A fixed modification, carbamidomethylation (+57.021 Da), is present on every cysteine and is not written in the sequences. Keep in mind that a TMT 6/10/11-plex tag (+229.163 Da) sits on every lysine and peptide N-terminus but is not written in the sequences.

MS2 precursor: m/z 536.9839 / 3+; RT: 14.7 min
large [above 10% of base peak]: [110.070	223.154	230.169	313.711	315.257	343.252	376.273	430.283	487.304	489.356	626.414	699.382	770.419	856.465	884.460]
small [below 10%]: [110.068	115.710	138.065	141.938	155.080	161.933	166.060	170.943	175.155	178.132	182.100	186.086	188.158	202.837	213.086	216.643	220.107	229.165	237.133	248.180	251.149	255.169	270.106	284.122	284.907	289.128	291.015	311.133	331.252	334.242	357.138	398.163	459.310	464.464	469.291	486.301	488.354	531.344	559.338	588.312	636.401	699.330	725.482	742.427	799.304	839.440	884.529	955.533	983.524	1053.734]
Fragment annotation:
  110.070 immonium H
  155.080 internal GP
  186.086 internal AN
  213.086 internal PD
  223.154 internal HL-CO
  230.169 whole tag
  237.133 internal VH
  251.149 internal HL
  270.106 internal GPD
  284.122 internal PDA
  313.711 y3++
  315.257 a1
  343.252 b1
  357.138 internal SGPD
  376.273 y1
  398.163 internal PDAN
  430.283 b2
  459.310 a3
  469.291 b3-H2O
  487.304 b3
  489.356 y2
  626.414 y3
  699.382 b5
  725.482 y4
  742.427 a6
  770.419 b6
  856.465 a7
  884.460 b7
  955.533 a8
  983.524 b8
Suggested sequence: ISGPDANVHLK (prob. 99%)
Calculated monoisotopic mass: 1607.9401 Da
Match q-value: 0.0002
Residues whose order the peaks leave open: P4-D5

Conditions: For digestion, trypsin was used. The peptide ions were fragmented by HCD.